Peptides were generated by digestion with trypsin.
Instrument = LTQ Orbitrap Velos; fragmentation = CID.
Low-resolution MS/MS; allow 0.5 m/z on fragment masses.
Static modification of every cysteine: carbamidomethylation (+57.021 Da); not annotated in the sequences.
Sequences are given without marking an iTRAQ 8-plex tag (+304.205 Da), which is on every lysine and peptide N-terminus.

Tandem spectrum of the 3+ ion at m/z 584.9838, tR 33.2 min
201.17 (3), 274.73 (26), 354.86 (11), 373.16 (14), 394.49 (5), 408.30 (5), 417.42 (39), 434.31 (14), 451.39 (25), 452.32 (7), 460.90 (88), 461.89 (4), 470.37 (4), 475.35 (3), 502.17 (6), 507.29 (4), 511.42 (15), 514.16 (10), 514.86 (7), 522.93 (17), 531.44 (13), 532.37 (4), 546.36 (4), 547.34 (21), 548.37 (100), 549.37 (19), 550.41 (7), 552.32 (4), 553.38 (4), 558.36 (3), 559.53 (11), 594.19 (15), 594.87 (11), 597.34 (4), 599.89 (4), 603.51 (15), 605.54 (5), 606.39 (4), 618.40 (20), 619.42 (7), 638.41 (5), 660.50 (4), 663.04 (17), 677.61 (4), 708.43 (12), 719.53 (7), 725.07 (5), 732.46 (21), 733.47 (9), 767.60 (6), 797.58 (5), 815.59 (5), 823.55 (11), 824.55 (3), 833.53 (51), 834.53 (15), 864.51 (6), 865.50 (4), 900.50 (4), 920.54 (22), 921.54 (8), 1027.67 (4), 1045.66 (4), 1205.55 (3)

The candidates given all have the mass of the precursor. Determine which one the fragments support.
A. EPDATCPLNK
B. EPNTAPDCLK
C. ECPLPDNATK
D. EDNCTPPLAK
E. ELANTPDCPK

Selected: E, ELANTPDCPK. Ion matches (b and y): 4 for A, 4 for B, 7 for C, 7 for D and 18 for E.

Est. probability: 99%
Peak identities: 451.39 -> y1; 548.37 -> y2; 708.43 -> y3; 354.86 -> y3^2+; 823.55 -> y4; 920.54 -> y5; 460.90 -> y5^2+; 511.42 -> y6^2+; 660.50 -> y9^2+; 434.31 -> b1; 547.34 -> b2; 618.40 -> b3; 732.46 -> b4; 833.53 -> b5; 417.42 -> b5^2+; 1045.66 -> b7; 1205.55 -> b8; 603.51 -> b8^2+; 531.44 -> y2-17; 559.53 -> y7-18^2+; 815.59 -> b5-18; 408.30 -> b5-18^2+; 1027.67 -> b7-18; 452.32 -> y1 M+1; 532.37 -> y2-17 M+1; 549.37 -> y2 M+1; 619.42 -> b3 M+1; 733.47 -> b4 M+1; 824.55 -> y4 M+1; 834.53 -> b5 M+1; 921.54 -> y5 M+1